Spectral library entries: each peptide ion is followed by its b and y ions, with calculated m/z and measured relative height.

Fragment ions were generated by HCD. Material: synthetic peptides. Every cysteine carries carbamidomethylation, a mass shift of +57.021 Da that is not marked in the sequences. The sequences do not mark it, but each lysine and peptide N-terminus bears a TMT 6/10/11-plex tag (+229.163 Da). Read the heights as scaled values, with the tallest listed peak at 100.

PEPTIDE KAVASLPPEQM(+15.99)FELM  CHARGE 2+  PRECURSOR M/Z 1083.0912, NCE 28
• 263.142	2% [y2]
• 563.373	4% [b7²⁺]
• 587.428	4% [b1]
• 658.465	3% [b2]
• 676.421	5% [b9²⁺]
• 686.289	1% [y5]
• 740.450	17% [b10²⁺]
• 757.534	9% [b3]
• 813.968	28% [b11²⁺]
• 828.571	8% [b4]
• 887.502	20% [b12²⁺]
• 915.603	18% [b5]
• 952.024	65% [b13²⁺]
• 1008.566	38% [b14²⁺]
• 1028.687	100% [b6]
• 1040.443	3% [y8]
• 1125.740	4% [b7]
• 1137.495	53% [y9]
• 1250.580	2% [y10]
• 1351.835	5% [b9]
• 1479.894	4% [b10]

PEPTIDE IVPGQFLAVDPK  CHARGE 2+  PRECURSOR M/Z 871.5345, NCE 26
• 343.254	2% [b1]
• 442.323	6% [b2]
• 473.328	19% [y2]
• 588.355	1% [y3]
• 650.877	1% [y10²⁺]
• 687.424	1% [y4]
• 700.411	1% [y11²⁺]
• 724.456	1% [b5]
• 758.461	1% [y5]
• 871.524	100% [b6]
• 984.608	1% [b7]
• 1018.613	1% [y7]
• 1055.645	1% [b8]
• 1154.714	1% [b9]
• 1269.740	10% [b10]
• 1300.746	3% [y10]
• 1399.815	1% [y11]

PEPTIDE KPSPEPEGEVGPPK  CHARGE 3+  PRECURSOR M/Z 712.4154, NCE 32
• 237.168	2% [y2²⁺]
• 285.694	25% [y3²⁺]
• 294.218	6% [b1²⁺]
• 314.205	3% [y4²⁺]
• 376.276	13% [y1]
• 386.260	8% [b3²⁺]
• 473.328	28% [y2]
• 499.308	62% [b5²⁺]
• 547.834	8% [b6²⁺]
• 569.819	17% [y9²⁺]
• 570.381	41% [y3]
• 587.428	26% [b1]
• 612.355	29% [b7²⁺]
• 627.403	87% [y4]
• 640.866	17% [b8²⁺]
• 682.867	4% [y11²⁺]
• 705.387	100% [b9²⁺]
• 726.471	22% [y5]
• 754.922	53% [b10²⁺]
• 771.513	6% [b3]
• 774.909	6% [y13²⁺]
• 783.432	47% [b11²⁺]
• 831.959	2% [b12²⁺]
• 855.514	5% [y6]
• 912.535	14% [y7]
• 997.608	23% [b5]
• 1041.578	3% [y8]
• 1138.631	18% [y9]
• 1223.704	2% [b7]
• 1280.725	1% [b8]
• 1364.726	2% [y11]
• 1409.768	7% [b9]
• 1508.836	3% [b10]
• 1548.811	4% [y13]
• 1565.858	5% [b11]

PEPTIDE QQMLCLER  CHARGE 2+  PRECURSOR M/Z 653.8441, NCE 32
• 175.119	100% [y1]
• 358.229	31% [b1]
• 486.287	23% [b2]
• 577.276	8% [y4]
• 617.328	31% [b3]
• 690.360	15% [y5]
• 730.412	46% [b4]
• 821.401	15% [y6]
• 890.443	46% [b5]
• 949.459	38% [y7]
• 1003.527	23% [b6]
• 1132.569	46% [b7]

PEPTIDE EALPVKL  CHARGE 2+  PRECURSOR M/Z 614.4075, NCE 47
• 359.213	73% [b1]
• 430.250	100% [b2]
• 489.360	24% [y2]
• 543.334	44% [b3]
• 588.428	5% [y3]
• 640.387	5% [b4]
• 685.481	33% [y4]
• 739.455	4% [b5]
• 798.565	2% [y5]
• 869.602	2% [y6]

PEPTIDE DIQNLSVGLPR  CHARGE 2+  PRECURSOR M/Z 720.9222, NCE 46
• 175.119	27% [y1]
• 272.172	34% [y2]
• 345.197	100% [b1]
• 385.256	4% [y3]
• 442.277	6% [y4]
• 458.281	33% [b2]
• 541.346	5% [y5]
• 586.340	39% [b3]
• 628.378	8% [y6]
• 700.383	49% [b4]
• 741.462	5% [y7]
• 813.467	14% [b5]
• 855.505	6% [y8]
• 900.499	14% [b6]
• 983.563	4% [y9]
• 999.567	2% [b7]
• 1056.589	5% [b8]
• 1096.647	12% [y10]

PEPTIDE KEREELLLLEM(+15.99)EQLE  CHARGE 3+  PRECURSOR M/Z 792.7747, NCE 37
• 148.060	17% [y1]
• 261.145	17% [y2]
• 358.739	2% [b2²⁺]
• 389.203	1% [y3]
• 436.790	3% [b3²⁺]
• 501.311	3% [b4²⁺]
• 565.832	19% [b5²⁺]
• 587.428	3% [b1]
• 622.374	22% [b6²⁺]
• 678.916	74% [b7²⁺]
• 716.471	2% [b2]
• 735.458	100% [b8²⁺]
• 792.000	50% [b9²⁺]
• 856.522	69% [b10²⁺]
• 930.039	8% [b11²⁺]
• 994.561	6% [b12²⁺]
• 1058.590	1% [b13²⁺]
• 1243.741	1% [b6]
• 1356.825	2% [b7]
• 1469.909	2% [b8]

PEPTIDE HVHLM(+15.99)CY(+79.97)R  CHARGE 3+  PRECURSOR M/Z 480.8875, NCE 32
• 175.119	9% [y1]
• 184.118	2% [b1²⁺]
• 302.182	100% [b3²⁺]
• 358.724	21% [b4²⁺]
• 363.111	3% [y4²⁺]
• 367.229	48% [b1]
• 418.149	7% [y2]
• 419.653	10% [y5²⁺]
• 432.242	5% [b5²⁺]
• 466.298	85% [b2]
• 488.182	15% [y6²⁺]
• 512.257	3% [b6²⁺]
• 537.717	3% [y7²⁺]
• 578.179	30% [y3]
• 603.356	30% [b3]
• 633.772	2% [b7²⁺]
• 716.440	1% [b4]
• 725.215	21% [y4]
• 838.299	14% [y5]
• 975.358	2% [y6]

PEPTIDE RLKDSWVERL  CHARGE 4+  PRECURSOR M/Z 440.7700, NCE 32
• 132.102	1% [y1]
• 288.203	2% [y2]
• 324.552	100% [b4³⁺]
• 353.562	3% [b5³⁺]
• 415.589	3% [b6³⁺]
• 417.246	6% [y3]
• 448.612	3% [b7³⁺]
• 491.626	8% [b8³⁺]
• 516.314	9% [y4]
• 622.879	1% [b6²⁺]
• 702.393	3% [y5]
• 789.425	23% [y6]

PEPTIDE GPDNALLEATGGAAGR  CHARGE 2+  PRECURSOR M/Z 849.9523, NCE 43
• 175.119	44% [y1]
• 232.140	12% [y2]
• 287.192	53% [b1]
• 303.178	11% [y3]
• 374.215	10% [y4]
• 384.244	4% [b2]
• 431.236	11% [y5]
• 488.258	22% [y6]
• 499.271	100% [b3]
• 589.305	16% [y7]
• 613.314	54% [b4]
• 660.342	57% [y8]
• 684.351	68% [b5]
• 789.385	17% [y9]
• 797.435	68% [b6]
• 902.469	18% [y10]
• 910.520	23% [b7]
• 1015.553	14% [y11]
• 1039.562	19% [b8]
• 1086.590	13% [y12]
• 1110.599	7% [b9]
• 1200.633	48% [y13]
• 1211.647	2% [b10]
• 1268.668	1% [b11]
• 1315.660	3% [y14]
• 1325.690	2% [b12]
• 1412.713	9% [y15]
• 1524.786	6% [b15]

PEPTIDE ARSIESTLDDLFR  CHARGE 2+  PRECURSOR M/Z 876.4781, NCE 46
• 175.119	100% [y1]
• 301.207	18% [b1]
• 322.187	15% [y2]
• 435.271	68% [y3]
• 437.253	4% [b6²⁺]
• 457.308	11% [b2]
• 487.777	6% [b7²⁺]
• 544.340	6% [b3]
• 550.298	41% [y4]
• 601.833	19% [b9²⁺]
• 659.346	24% [b10²⁺]
• 778.409	3% [y6]
• 786.467	8% [b5]
• 966.489	5% [y8]
• 1202.658	9% [b9]
• 1317.685	10% [b10]